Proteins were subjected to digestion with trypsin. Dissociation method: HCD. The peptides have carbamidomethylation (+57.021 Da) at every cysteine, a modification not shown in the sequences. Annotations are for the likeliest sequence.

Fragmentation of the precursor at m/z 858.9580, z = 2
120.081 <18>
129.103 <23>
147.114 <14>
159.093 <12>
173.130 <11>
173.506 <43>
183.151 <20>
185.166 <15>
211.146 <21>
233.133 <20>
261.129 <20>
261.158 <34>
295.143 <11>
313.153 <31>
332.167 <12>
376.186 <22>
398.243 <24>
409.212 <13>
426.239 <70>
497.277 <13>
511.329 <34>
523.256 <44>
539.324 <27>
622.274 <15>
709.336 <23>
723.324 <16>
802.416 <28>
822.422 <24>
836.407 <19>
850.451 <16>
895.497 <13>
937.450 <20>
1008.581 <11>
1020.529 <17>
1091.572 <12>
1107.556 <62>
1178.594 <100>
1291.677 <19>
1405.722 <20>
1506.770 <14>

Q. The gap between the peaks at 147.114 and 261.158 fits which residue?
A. For a gap of 114.044, the match is asparagine (N), with residue mass 114.043.

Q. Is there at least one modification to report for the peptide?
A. No.

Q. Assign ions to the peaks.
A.
120.081 → Imm-F
129.103 → y1-H2O
147.114 → y1
159.093 → Imm-W
183.151 → a2
211.146 → b2
261.158 → y2
295.143 → PTN-H2O internal
313.153 → PTN internal
376.186 → y3
398.243 → a4
409.212 → b4-NH3
426.239 → b4
497.277 → PTNIA internal
511.329 → a5
523.256 → y4
539.324 → b5
709.336 → y5
802.416 → y14^2
822.422 → y6
850.451 → parent-NH3^2
895.497 → b9
937.450 → y7
1008.581 → b10
1107.556 → y9
1178.594 → y10
1291.677 → y11
1405.722 → y12
1506.770 → y13

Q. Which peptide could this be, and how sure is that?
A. LPTNIAGLDLWFDNK
Estimated probability: 99%

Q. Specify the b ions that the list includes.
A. b2, b4, b5, b9 and b10.

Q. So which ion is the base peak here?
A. The m/z 1178.594 peak is y10, meaning the last 10 residues (AGLDLWFDNK), charge 1+.

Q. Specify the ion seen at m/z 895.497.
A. The signal at m/z 895.497 is annotated b9: the first 9 residues (LPTNIAGLD), charge 1+.

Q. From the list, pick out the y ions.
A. y1, y2, y3, y4, y5, y6, y7, y9, y10, y11, y12, y13 and y14.